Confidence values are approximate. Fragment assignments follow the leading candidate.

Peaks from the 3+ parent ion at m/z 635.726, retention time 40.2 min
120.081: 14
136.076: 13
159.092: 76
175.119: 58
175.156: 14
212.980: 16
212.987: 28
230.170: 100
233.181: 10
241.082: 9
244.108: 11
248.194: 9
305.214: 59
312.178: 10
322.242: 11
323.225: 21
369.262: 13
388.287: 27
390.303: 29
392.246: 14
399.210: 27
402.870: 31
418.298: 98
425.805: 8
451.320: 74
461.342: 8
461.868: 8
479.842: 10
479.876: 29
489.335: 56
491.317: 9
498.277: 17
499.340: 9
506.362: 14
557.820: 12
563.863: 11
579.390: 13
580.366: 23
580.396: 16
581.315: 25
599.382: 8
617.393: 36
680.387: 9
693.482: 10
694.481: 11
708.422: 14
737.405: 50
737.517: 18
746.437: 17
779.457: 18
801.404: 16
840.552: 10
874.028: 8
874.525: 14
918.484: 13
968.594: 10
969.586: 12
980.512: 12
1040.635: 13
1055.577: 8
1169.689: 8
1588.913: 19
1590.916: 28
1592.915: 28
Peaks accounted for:
y1 +K(+304.21) 451.320
y2 +E 580.366
y3 +Q 708.422
y4 +A 779.457
y6 +FE 1055.577
b1 +(+304.21)-K(+304.21) 737.517
b1(2+) 369.262
b2(2+) +L 425.805
b3(2+) +F 499.340
b4(2+) +E 563.863
b5(2+) +A 599.382
imm(F) 120.081
whole tag 305.214
Best candidate: (+304.21)-K(+304.21)LFEAQEK(+304.21)
Confidence in the match: 99%
Molecular formula: C69[13C]21H148N14[15N]6O23 | Cleavages seen: 7 of 7 | Source protein: Cysteine--tRNA ligase, cytoplasmic (Cars1, A6HYC6) | Location: 809-816 | Neutral mass: 1904.156 Da | Order taken from the database: none

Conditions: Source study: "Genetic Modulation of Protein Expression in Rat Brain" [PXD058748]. This sample is of Rattus norvegicus origin. Sample details: material: whole brain. Protease used: trypsin. Fragmentation by HCD; spectra measured on Orbitrap Fusion.